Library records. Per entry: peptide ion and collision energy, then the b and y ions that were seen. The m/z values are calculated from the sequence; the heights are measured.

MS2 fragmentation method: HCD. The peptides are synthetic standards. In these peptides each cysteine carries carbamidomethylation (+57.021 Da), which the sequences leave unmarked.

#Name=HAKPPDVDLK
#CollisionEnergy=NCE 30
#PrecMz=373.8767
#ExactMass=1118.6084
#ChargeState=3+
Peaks
147.113;71 y(1)
209.103;59 b(2)
217.629;19 b(4)^2+
260.197;88 y(2)
266.156;2 b(5)^2+
323.669;63 b(6)^2+
337.198;19 b(3)
343.690;2 y(6)^2+
373.203;18 b(7)^2+
375.224;8 y(3)
392.216;14 y(7)^2+
430.717;100 b(8)^2+
434.251;3 b(4)
474.292;10 y(4)
487.259;3 b(9)^2+
589.319;11 y(5)
646.331;8 b(6)
686.372;18 y(6)
745.399;2 b(7)
783.425;17 y(7)
860.426;5 b(8)
$$$$

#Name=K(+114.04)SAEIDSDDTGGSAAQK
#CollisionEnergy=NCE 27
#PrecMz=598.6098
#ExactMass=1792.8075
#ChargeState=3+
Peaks
147.113;6 y(1)
275.171;5 y(2)
322.174;1 b(5)^2+
330.177;6 b(2)
346.208;7 y(3)
360.188;11 y(8)^2+
379.688;7 b(6)^2+
401.214;6 b(3)
417.246;6 y(4)
417.701;1 y(9)^2+
423.204;5 b(7)^2+
480.717;4 b(8)^2+
504.278;8 y(5)
518.731;1 y(11)^2+
530.257;24 b(4)
538.231;7 b(9)^2+
561.299;32 y(6)
576.244;1 y(12)^2+
588.754;19 b(10)^2+
617.265;2 b(11)^2+
618.321;100 y(7)
643.341;29 b(5)
719.368;31 y(8)
758.368;28 b(6)
834.395;19 y(9)
845.400;8 b(7)
949.422;7 y(10)
960.427;10 b(8)
1036.454;4 y(11)
1075.454;16 b(9)
1151.481;1 y(12)
$$$$

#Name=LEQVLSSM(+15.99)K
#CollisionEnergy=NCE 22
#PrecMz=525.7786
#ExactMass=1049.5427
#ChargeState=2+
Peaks
147.113;5 y(1)
243.134;85 b(2)
291.152;2 y(5)^2+
294.148;3 y(2)
371.193;51 b(3)
381.180;17 y(3)
404.715;49 y(7)^2+
468.212;64 y(4)
469.237;13 y(8)^2+
470.261;32 b(4)
581.296;69 y(5)
583.345;21 b(5)
670.377;5 b(6)
680.365;51 y(6)
808.423;100 y(7)
904.444;2 b(8)
937.466;14 y(8)
$$$$

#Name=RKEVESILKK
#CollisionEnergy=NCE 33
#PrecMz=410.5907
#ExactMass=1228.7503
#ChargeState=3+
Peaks
147.113;100 y(1)
207.627;10 b(3)^2+
257.161;18 b(4)^2+
275.208;52 y(2)
285.203;15 b(2)
294.708;6 y(5)^2+
365.198;10 b(6)^2+
388.292;41 y(3)
414.246;60 b(3)
421.740;8 b(7)^2+
501.376;11 y(4)
513.314;19 b(4)
542.330;6 b(9)^2+
588.408;37 y(5)
642.357;22 b(5)
717.451;13 y(6)
729.389;33 b(6)
842.473;31 b(7)
955.557;11 b(8)
$$$$

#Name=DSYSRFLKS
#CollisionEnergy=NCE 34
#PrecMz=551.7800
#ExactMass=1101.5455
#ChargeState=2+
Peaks
106.050;12 y(1)
203.066;25 b(2)
234.145;48 y(2)
305.135;3 b(5)^2+
347.229;4 y(3)
366.130;2 b(3)
378.669;2 b(6)^2+
435.211;2 b(7)^2+
450.751;20 y(7)^2+
453.162;2 b(4)
494.267;20 y(8)^2+
499.259;5 b(8)^2+
609.263;33 b(5)
650.398;7 y(5)
737.430;44 y(6)
756.331;45 b(6)
869.415;100 b(7)
900.494;29 y(7)
987.526;3 y(8)
997.510;6 b(8)
$$$$

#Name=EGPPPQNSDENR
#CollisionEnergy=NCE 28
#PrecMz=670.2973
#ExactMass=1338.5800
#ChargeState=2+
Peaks
187.071;2 b(2)
284.124;4 b(3)
289.162;3 y(2)
381.177;2 b(4)
418.204;3 y(3)
480.212;4 y(8)^2+
528.739;20 y(9)^2+
533.231;3 y(4)
577.265;100 y(10)^2+
605.776;6 y(11)^2+
606.288;3 b(6)
620.263;7 y(5)
734.306;8 y(6)
862.365;3 y(7)
959.418;28 y(8)
1056.470;21 y(9)
$$$$